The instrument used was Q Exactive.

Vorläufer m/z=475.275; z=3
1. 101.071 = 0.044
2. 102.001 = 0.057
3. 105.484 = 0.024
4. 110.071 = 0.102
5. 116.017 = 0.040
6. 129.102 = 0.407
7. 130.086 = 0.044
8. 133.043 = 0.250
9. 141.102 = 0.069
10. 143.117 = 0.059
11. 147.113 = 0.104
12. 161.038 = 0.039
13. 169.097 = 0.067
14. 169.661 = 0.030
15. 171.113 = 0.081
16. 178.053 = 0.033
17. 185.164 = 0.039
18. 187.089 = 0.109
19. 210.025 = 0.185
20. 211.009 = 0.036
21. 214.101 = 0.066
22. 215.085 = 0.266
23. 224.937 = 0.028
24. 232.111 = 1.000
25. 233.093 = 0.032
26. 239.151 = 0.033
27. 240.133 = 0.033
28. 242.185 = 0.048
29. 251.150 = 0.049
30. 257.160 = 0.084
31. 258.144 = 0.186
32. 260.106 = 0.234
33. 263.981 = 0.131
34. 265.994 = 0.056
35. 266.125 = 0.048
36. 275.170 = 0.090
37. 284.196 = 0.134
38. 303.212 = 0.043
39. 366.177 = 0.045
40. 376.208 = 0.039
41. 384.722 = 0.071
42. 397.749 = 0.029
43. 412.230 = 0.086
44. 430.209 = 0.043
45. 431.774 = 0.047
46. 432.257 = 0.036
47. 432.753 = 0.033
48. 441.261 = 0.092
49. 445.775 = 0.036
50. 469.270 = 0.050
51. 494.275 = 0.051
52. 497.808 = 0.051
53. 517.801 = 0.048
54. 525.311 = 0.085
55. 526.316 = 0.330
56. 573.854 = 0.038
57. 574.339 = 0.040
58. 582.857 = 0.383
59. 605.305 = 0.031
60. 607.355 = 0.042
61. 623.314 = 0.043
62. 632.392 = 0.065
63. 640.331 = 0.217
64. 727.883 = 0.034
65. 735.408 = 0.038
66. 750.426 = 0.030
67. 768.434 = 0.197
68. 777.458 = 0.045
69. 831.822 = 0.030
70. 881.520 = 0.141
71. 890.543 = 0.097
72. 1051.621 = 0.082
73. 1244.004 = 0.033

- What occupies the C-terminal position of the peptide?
  It is lysine (K).

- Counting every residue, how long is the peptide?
  12 residues in total.

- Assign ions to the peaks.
  147.113 -> y1 +K, 275.170 -> y2 +Q, 412.230 -> y3 +H, 525.311 -> y4 +L, 640.331 -> y5 +D, 768.434 -> y6 +K, 384.722 -> y6²⁺, 881.520 -> y7 +L, 441.261 -> y7²⁺, 497.808 -> y8²⁺ +L, 1051.621 -> y9 +G, 526.316 -> y9²⁺, 582.857 -> y10²⁺ +L, 632.392 -> y11²⁺ +V, 260.106 -> b2 +C(cam)V, 430.209 -> b4 +LG, 129.102 -> y1-H2O, 130.086 -> y1-NH3, 257.160 -> y2-H2O, 258.144 -> y2-NH3, 623.314 -> y5-NH3, 750.426 -> y6-H2O, 376.208 -> y6-NH3²⁺, 432.257 -> y7-H2O²⁺, 432.753 -> y7-NH3²⁺, 517.801 -> y9-NH3²⁺, 573.854 -> y10-H2O²⁺, 574.339 -> y10-NH3²⁺, 133.043 -> a1, 232.111 -> a2, 469.270 -> precursor-H2O³⁺, 143.117 -> int LG-CO, 171.113 -> int LG, 242.185 -> int LK, 251.150 -> int LH, 266.125 -> int HQ, 284.196 -> int LGL, 366.177 -> int DLH, 494.275 -> int KDLH, 101.071 -> imm(Q), 110.071 -> imm(H)

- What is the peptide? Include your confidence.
  C(cam)VLGLLKDLHQK
ID confidence: 0.99